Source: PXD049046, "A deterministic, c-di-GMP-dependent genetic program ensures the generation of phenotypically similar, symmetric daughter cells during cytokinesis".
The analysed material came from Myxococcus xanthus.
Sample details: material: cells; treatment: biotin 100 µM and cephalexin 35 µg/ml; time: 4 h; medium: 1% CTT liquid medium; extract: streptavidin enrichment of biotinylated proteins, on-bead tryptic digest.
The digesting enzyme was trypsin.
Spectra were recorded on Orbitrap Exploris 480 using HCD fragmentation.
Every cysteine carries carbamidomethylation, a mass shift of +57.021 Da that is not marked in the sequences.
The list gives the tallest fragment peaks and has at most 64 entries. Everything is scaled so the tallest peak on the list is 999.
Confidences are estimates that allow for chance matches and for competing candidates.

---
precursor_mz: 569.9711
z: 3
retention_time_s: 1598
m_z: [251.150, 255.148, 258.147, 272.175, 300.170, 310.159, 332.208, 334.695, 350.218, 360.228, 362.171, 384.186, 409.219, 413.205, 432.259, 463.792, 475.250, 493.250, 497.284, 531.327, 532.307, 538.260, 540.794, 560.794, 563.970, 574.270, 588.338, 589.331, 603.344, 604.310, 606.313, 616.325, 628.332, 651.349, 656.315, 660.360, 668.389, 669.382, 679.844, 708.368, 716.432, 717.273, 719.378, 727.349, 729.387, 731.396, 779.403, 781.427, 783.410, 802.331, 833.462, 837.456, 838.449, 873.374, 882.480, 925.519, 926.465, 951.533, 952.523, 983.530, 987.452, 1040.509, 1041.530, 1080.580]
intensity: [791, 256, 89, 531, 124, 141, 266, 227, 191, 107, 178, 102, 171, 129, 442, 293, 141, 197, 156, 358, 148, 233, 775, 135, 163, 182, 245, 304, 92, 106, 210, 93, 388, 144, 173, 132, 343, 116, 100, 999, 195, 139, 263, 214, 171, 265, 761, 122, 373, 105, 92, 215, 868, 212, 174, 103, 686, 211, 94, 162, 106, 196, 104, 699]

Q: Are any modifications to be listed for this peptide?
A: Nope.

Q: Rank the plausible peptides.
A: HLVFMPTVDHVGISR - almost certain, 99%

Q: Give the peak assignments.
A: b2 (251.150) | internal-GIS (258.147) | b3-H2O (332.208) | y6^2 (334.695) | b3 (350.218) | internal-LVF (360.228) | internal-PTVD (413.205) | y4 (432.259) | b4 (497.284) | y5 (531.327) | y10^2 (540.794) | prec-H2O^3 (563.970) | y11^2 (606.313) | b5 (628.332) | y6-NH3 (651.349) | y6 (668.389) | y12^2 (679.844) | y13^2 (729.387) | y7 (783.410) | y8 (882.480) | y9 (983.530) | b9 (1040.509) | y10 (1080.580)

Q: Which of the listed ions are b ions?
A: b2, b3, b4, b5 and b9.

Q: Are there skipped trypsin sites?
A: No site was missed.

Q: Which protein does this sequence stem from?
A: Rne/Rng family ribonuclease (HNV28_12170, A0A7Y4IGY4), residues 390 to 404 (other genes whose proteins hold it: 1).